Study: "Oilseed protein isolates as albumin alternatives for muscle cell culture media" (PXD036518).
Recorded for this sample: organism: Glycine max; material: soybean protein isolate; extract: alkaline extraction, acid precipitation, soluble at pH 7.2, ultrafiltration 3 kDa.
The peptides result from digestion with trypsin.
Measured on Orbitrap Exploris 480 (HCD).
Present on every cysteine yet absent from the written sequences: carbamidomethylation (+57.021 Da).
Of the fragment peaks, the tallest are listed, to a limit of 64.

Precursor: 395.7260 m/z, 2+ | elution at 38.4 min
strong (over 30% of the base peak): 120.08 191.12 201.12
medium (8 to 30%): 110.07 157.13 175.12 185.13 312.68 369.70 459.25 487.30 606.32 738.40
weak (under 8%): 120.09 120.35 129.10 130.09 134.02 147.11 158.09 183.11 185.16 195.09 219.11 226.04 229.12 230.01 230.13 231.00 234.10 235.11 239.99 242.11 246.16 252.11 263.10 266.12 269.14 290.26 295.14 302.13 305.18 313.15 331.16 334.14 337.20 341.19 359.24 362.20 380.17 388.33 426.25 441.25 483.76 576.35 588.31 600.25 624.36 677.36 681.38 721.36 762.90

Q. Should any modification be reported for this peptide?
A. No, none to report.

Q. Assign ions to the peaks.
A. 120.08 Imm-F, 129.10 y1-H2O, 130.09 y1-NH3, 147.11 y1, 157.13 a2, 185.13 b2, 191.12 AF-CO internal, 201.12 y2-NH3, 219.11 AF internal, 230.13 y5(2+), 242.11 PGS internal, 305.18 y3, 313.15 PGSA internal, 362.20 y4, 441.25 y5-H2O, 459.25 y5, 588.31 y6-H2O, 606.32 y6, 677.36 y7

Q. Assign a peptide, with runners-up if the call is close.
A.
- LAFPGSAK, 99%

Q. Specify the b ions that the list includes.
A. b2.